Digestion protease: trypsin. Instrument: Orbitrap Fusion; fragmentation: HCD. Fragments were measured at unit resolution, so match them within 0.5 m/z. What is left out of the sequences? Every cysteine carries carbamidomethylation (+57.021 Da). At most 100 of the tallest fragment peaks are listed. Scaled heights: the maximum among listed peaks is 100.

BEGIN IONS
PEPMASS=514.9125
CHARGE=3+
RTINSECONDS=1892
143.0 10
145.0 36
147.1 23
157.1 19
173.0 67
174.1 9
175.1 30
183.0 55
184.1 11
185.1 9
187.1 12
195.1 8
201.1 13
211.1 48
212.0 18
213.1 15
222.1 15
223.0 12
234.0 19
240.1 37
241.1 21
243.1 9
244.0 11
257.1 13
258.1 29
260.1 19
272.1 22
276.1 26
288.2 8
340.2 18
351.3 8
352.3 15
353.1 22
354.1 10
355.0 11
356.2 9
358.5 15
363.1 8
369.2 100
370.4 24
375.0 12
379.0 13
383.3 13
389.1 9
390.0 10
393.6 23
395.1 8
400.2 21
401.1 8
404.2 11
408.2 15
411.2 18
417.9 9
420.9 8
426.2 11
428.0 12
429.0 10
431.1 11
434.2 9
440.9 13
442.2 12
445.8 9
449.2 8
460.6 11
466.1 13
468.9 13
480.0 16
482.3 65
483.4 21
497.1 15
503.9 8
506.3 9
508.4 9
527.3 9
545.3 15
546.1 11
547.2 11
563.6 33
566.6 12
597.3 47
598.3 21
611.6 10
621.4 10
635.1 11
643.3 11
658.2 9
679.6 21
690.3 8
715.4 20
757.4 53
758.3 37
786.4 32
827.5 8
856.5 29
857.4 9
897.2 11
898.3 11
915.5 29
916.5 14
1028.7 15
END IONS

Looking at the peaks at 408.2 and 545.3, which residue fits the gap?
Here the gap is 137.1, a match for histidine (H) with its residue mass of 137.1.

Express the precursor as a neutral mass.
By the relation M = (m/z − 1.00728) × 3, M is 1541.716 Da.

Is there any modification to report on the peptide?
None to report.

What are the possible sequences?
* EQCPLEAGLHSSSK, probability 99%

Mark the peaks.
757.4: b6 | 240.1: b2-18 | 563.6: y11(2+) | 786.4: y8 | 915.5: y9 | 258.1: b2 | 147.1: y1 | 400.2: b3-18 | 715.4: y7 | 408.2: y4 | 545.3: y5 | 358.5: y7(2+) | 916.5: y9 M+1 | 643.3: y12(2+) | 527.3: y5-18

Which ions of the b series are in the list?
b2 and b6.

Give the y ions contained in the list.
y1, y4, y5, y7, y8, y9, y11 and y12.

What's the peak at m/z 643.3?
m/z 643.3 is due to y12(2+), that is, the last 12 residues (CPLEAGLHSSSK), charge 2+.

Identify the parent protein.
Supervillin (SVIL, O95425), residues 1947 to 1960.